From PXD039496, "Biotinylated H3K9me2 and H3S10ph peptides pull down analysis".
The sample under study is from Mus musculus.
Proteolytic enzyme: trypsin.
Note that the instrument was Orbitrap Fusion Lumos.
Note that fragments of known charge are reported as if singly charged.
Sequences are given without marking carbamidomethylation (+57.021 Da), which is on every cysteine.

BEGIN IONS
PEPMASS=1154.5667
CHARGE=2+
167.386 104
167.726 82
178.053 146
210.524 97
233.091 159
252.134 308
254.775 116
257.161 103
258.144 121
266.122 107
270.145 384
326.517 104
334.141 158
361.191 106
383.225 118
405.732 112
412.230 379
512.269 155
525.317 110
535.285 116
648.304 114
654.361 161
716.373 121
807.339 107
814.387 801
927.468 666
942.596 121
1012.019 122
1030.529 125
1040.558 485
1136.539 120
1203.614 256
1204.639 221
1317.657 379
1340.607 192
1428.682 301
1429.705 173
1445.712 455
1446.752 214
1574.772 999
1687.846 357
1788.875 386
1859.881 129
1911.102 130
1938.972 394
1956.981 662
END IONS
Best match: YSTPATLEQNYIICELHQK (confidence 99%)
Calculated mass: 2307.1205 Da
Cleavages seen: 13 of 18
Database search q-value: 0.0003
Neutral mass: 2307.119 Da
Explained peaks:
412.230  y3
525.317  y4
654.361  y5
814.387  y6
927.468  y7
1040.558  y8
1203.614  y9
1317.657  y10
1445.712  y11
1574.772  y12
1687.846  y13
1788.875  y14
1956.981  y16
257.161  y2-H2O
258.144  y2-NH3
1428.682  y11-NH3
1938.972  y16-H2O
233.091  b2-H2O
334.141  b3-H2O
716.373  b7-H2O
252.134  internal TPA-H2O
266.122  internal HQ
270.145  internal TPA
383.225  internal PATL
512.269  internal PATLE